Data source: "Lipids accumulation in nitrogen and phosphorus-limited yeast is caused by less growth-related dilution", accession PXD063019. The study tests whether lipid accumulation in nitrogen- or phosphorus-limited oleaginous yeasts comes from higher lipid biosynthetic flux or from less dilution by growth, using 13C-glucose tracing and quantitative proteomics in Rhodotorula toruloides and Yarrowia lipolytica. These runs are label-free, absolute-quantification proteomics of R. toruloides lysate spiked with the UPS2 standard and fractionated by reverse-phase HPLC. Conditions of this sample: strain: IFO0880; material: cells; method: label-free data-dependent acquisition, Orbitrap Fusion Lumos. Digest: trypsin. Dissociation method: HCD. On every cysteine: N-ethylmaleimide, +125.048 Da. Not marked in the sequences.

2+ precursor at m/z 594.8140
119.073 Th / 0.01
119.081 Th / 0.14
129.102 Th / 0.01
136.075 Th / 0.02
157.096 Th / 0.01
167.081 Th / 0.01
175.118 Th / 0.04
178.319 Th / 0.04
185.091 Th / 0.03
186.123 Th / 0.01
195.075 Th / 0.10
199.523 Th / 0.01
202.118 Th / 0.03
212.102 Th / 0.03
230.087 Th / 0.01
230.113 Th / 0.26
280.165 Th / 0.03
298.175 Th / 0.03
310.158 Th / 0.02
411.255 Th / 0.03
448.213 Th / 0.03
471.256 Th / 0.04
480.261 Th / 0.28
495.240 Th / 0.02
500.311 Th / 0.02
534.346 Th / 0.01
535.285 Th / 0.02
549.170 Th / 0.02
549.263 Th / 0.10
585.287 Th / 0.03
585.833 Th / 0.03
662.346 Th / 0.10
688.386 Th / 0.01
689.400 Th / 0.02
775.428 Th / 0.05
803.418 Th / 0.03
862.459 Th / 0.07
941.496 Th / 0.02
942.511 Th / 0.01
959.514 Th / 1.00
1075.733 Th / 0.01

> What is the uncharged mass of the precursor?
By the relation M = (m/z − 1.00728) × 2, M is 1187.613 Da.

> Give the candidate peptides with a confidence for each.
TQPSLLTASDR (confident, 99%)

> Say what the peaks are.
959.514 → y9
480.261 → y9²⁺
230.113 → b2
662.346 → y6
549.263 → y5
862.459 → y8
775.428 → y7
471.256 → y9-H2O²⁺
175.118 → y1
448.213 → y4
185.091 → internal PS
212.102 → b2-H2O
298.175 → internal PSL
280.165 → internal PSL-H2O
202.118 → a2
535.285 → y10-H2O²⁺
941.496 → y9-H2O
157.096 → internal PS-CO
167.081 → internal PS-H2O

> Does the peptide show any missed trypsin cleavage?
No site was missed.

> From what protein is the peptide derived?
RHTO0S12e04192g1_1 (RHTO0S_12e04192g, A0A061BAM3, Rhodotorula toruloides), residues 948 to 958 (other genes whose proteins hold it: 2).

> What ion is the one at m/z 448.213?
The ion y4 gives the peak at m/z 448.213; it corresponds to the last 4 residues (ASDR), charge 1+.